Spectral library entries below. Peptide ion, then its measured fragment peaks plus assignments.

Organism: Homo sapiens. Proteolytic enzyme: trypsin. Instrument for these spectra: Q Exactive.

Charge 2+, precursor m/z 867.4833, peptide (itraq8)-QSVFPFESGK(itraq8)
110.072 7
136.076 6
139.087 18
141.093 28
141.103 15
143.100 32
143.110 9
145.101 35
145.110 21
147.109 39
149.117 14
159.104 12
161.111 11
163.098 6
163.111 14
165.117 7
175.119 7
183.149 7
188.111 6
201.183 100
203.184 44
205.190 21
217.133 10
219.193 43
221.194 21
223.201 9
245.128 10
302.117 6
304.228 14
305.209 30 tag ion
374.170 7 internal PFE
404.276 14
405.273 8 a1
420.238 8
424.284 18
433.268 48 b1
434.264 17
451.316 32 y1
452.287 37
453.281 7
468.274 7
475.319 6
486.285 7
492.305 8 a2
502.291 22 b2-H2O
508.337 10 y2
520.301 32 b2
581.348 6
582.356 7
591.375 16 a3
595.369 16 y3
601.358 17 b3-H2O
602.353 7
619.370 29 b3
664.355 6
738.442 11 a4
740.423 6
766.437 26 b4
968.532 23 y6
1050.599 8
1115.600 7 y7
1281.697 7
1429.739 12
1430.778 8
Posterior probability: 99%

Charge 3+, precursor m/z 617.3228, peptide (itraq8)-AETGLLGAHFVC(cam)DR
102.055 7 immonium E
110.072 100 immonium H
129.102 5
136.076 16
139.087 6
141.093 13
141.102 5
143.100 17
145.100 17
145.110 8
147.109 14
153.109 7
157.097 5
158.092 5 y1-NH3
159.092 5
159.104 8
160.088 12
161.111 8
162.095 13
163.098 19
163.111 11
175.119 31 y1
201.183 40
203.184 21
205.191 9
209.104 6
213.087 5
219.193 26
221.194 11
223.201 4
253.079 5
255.086 16
257.093 13
257.138 5
259.093 15
266.126 6 internal GAH
285.135 6
294.666 4
305.209 15
323.220 14
376.246 21 b1
404.278 6
417.190 7 y6++
418.294 7
420.238 9
434.252 7
440.278 11
450.177 5 y3
451.315 21
505.289 11 b2
508.338 5
535.261 5
549.243 14 y4
586.334 4
606.335 4 b3
633.344 6
645.344 5 b4-H2O
663.359 28 b4
696.313 24 y5
748.448 8 a5
776.443 17 b5
833.369 8 y6
946.549 6 b7
961.430 10 y8
Posterior probability: 99%

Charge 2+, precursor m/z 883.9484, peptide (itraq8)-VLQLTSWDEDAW
101.071 22 immonium Q
102.055 17 immonium E
110.071 52
129.066 11
129.102 15
130.065 24
132.081 18
136.075 33
141.093 22
141.102 14
143.100 33
145.099 29
145.110 21
146.059 10
147.109 25
149.116 6
159.092 100 immonium W
159.103 13
160.087 11
162.095 20
163.110 11
167.080 9
175.118 12
187.086 9 y1-H2O
188.070 65
197.128 12
200.102 10
201.087 9
201.122 11
201.183 56
202.089 15
203.183 32
205.097 46 y1
205.189 15
219.193 32
221.194 27
223.199 9
242.149 16
245.076 16
246.123 12
255.086 40
257.091 27
259.092 36
274.118 13
276.133 12 y2
283.146 9
305.209 33 tag ion
360.100 10 internal DED
404.277 70 b1
418.291 18
448.214 22
451.315 55
453.145 10
465.240 11
517.362 32 b2
564.395 12
645.418 43 b3
722.339 19
758.498 25 b4
764.473 16
821.407 13
859.544 11 b5
928.573 14 b6-H2O
1460.764 14
Posterior probability: 99%